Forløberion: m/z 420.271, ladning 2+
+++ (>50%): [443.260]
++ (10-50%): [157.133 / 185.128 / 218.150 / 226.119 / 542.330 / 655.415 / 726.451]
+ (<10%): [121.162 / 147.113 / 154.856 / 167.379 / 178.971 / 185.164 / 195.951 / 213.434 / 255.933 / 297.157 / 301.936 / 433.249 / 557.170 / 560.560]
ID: IALVPQAK
Reliability: 99%
Modified residues: none
Chemical formula: C39H70N10O10
Share of listed intensity explained: 75%
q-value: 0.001
Protein match: Ribosome biogenesis protein BRX1 homolog (LOC113495473, A0A7E5VP27)
Residues: 13-20
Residues whose order the peaks leave open: P5-Q6
Peak annotations:
- y1 +K, 147.113
- y2 +A, 218.150
- y4 +PQ, 443.260
- y5 +V, 542.330
- y6 +L, 655.415
- y7 +A, 726.451
- b2 +IA, 185.128
- a2, 157.133
- internal PQ, 226.119
- internal PQA, 297.157

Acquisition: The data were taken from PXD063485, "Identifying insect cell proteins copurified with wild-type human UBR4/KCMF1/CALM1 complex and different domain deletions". organism=Trichoplusia ni. The sample: strain: High Five cells; material: purified recombinant human UBR4/KCMF1/CALM1 complex with copurified insect proteins; extract: HisTrap affinity and size-exclusion purification. Proteins were proteolysed with trypsin. Acquisition: HCD on Orbitrap Exploris 480.